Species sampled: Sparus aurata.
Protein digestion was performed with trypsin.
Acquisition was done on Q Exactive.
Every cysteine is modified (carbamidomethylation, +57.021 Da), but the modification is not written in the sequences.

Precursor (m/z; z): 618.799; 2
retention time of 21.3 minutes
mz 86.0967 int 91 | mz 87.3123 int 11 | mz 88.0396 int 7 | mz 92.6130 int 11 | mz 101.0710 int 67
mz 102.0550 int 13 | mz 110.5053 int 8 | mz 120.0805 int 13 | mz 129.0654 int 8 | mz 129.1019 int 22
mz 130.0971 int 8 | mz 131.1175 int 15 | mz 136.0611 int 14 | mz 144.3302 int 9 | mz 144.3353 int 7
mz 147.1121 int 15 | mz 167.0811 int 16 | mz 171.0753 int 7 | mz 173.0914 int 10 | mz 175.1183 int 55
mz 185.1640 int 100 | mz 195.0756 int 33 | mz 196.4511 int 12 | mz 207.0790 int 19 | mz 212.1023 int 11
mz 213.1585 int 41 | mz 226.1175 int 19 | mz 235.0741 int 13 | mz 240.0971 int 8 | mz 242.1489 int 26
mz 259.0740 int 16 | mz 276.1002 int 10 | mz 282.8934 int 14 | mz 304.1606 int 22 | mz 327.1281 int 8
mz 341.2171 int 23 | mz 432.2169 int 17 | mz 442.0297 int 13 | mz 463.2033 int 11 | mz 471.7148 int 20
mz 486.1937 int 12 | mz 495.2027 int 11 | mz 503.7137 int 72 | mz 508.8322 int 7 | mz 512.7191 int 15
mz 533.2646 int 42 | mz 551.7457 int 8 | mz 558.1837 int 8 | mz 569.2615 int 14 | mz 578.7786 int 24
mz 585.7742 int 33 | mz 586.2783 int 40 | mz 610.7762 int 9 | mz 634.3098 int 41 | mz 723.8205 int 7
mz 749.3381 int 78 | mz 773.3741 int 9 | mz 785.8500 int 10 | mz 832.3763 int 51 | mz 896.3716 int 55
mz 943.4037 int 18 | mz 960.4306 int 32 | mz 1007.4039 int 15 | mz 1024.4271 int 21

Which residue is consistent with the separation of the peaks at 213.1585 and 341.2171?
That is a gap of 128.0586, so it matches glutamine (Q) (residue mass 128.0586).

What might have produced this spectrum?
VLQM[Oxidation]DTTQER
Confidence in the match: firm
Other possibilities: none

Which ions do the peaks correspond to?
185.1640,a2
86.0967,Imm-L/I
749.3381,y6
503.7137,y8-H2O 2+
101.0710,Imm-Q
175.1183,y1
896.3716,y7
832.3763,y7-CH4SO
533.2646,y4
213.1585,b2
634.3098,y5
960.4306,y8-CH4SO
242.1489,internal-LQ
341.2171,b3
304.1606,y2
1024.4271,y8
432.2169,y3
512.7191,y8 2+
1007.4039,y8-NH3
569.2615,y9 2+
102.0550,Imm-E
276.1002,internal-QM[Oxidation]
88.0396,Imm-D